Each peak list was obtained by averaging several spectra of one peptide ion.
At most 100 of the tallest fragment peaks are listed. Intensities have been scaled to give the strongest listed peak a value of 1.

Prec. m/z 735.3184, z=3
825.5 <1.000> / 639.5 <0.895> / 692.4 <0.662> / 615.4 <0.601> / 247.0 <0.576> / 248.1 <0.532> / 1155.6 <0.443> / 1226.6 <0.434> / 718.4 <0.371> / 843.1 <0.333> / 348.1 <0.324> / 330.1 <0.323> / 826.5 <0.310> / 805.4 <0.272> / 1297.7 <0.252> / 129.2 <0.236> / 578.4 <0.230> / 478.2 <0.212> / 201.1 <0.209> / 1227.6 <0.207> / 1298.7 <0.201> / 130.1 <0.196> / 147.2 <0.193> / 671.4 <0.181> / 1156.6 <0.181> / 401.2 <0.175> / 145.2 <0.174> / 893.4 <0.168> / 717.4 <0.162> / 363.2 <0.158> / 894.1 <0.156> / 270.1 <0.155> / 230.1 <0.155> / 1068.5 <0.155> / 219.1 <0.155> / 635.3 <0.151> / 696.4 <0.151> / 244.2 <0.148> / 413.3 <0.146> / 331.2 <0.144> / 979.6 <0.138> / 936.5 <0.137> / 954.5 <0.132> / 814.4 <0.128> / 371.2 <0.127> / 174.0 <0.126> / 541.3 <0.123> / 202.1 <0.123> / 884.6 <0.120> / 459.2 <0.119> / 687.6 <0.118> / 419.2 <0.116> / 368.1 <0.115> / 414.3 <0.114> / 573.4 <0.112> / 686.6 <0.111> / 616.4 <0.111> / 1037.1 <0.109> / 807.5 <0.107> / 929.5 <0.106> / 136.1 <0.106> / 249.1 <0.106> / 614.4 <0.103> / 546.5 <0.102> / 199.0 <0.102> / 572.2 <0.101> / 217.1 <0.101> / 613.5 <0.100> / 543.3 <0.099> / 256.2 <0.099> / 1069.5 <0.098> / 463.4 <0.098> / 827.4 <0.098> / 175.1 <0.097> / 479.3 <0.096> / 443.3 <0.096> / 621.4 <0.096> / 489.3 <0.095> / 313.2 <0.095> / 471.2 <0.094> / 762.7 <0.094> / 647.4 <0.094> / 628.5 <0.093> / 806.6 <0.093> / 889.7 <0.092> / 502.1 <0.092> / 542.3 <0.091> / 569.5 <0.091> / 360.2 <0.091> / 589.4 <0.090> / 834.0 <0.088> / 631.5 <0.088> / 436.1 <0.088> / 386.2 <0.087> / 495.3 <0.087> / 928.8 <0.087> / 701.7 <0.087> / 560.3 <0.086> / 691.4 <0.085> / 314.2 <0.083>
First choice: MDTATGSNEAASNEPIHDDTK - 0.99
Modified residues: none; Bonds covered: 16 of 20; Residues the ladder does not order: S7-E9, P15-I16, D19-T20
Fragment assignments: y1-H2O at 129.2 | y1 at 147.2 | a2 at 219.1 | b2 at 247.0 | b3-H2O at 330.1 | b3 at 348.1 | y3 at 363.2 | b4-H2O at 401.2 | y7++ at 413.3 | b4 at 419.2 | y4 at 478.2 | y10++ at 578.4 | y5 at 615.4 | y5 M+1 at 616.4 | y15++ at 814.4 | y7 at 825.5 | y7 M+1 at 826.5 | y16++ at 843.1 | y17++ at 893.4 | y8-H2O at 936.5 | y8 at 954.5 | y20++ at 1037.1 | y9 at 1068.5 | y9 M+1 at 1069.5 | y10 at 1155.6 | y10 M+1 at 1156.6 | y11 at 1226.6 | y11 M+1 at 1227.6 | y12 at 1297.7 | y12 M+1 at 1298.7

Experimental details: The sample derives from Zea mays. Fragmentation type: HCD. Expect fragment mass errors of up to 0.5 m/z.